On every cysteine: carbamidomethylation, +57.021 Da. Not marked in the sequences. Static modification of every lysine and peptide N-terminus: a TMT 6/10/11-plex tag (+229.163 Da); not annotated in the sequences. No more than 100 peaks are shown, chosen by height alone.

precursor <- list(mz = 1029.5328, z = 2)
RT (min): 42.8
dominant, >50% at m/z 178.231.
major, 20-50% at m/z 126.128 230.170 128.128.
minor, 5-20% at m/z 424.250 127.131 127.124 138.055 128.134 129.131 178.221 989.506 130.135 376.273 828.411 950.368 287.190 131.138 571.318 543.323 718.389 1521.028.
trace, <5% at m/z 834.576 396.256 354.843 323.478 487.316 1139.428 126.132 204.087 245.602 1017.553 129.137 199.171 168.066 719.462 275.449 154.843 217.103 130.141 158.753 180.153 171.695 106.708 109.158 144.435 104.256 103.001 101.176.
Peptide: GHFFVGDQIYCEK
Conf.: 0.99
Competing matches: nothing close
Chemical formula: C89[13C]8H142N20[15N]2O25S
Calculated monoisotopic mass: 2057.0446 Da
Explained intensity: 53%
Backbone bonds with an ion: 7 of 12
Measured neutral mass: 2057.051 Da
Residues the ladder does not order: V5-D7, Q8-I9, Y10-E12
Identified fragments:
y1	376.273
y4	828.411
b1	287.190
b2	424.250
b3	571.318
b4	718.389
b7	989.506
y2-H2O	487.316
a2	396.256
a3	543.323
whole tag	230.170
reporter	126.128
reporter	126.132
reporter	127.124
reporter	127.131
reporter	128.128
reporter	128.134
reporter	129.131
reporter	129.137
reporter	130.135
reporter	130.141
reporter	131.138

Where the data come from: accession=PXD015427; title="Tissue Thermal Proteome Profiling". Material from Rattus norvegicus was analysed. The proteins underwent trypsin digestion. Tandem mass spectra were obtained on Q Exactive by means of HCD fragmentation.